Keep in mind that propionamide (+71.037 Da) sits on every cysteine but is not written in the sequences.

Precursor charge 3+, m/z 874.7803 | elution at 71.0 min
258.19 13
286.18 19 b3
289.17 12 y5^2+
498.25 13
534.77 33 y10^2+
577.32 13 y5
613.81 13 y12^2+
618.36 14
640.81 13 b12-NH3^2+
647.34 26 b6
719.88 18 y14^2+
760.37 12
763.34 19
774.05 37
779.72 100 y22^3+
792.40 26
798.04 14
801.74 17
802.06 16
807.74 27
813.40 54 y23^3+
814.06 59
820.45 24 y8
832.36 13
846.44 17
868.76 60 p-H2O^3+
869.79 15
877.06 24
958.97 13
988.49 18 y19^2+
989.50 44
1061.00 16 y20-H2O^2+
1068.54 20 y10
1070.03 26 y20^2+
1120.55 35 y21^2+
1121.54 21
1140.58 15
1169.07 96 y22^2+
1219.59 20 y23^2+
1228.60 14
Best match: LATPTYGDLN(+0.98)HLVSATM(+15.99)SGVTTSLR
Reliability: 75%

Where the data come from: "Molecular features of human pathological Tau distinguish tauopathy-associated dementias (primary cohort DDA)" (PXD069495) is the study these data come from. The material is from Homo sapiens. Experimental condition: material: cerebral cortex; clinical group: chronic traumatic encephalopathy; extract: sarkosyl-insoluble fraction. The proteins had been digested by trypsin. Acquired on timsTOF Pro.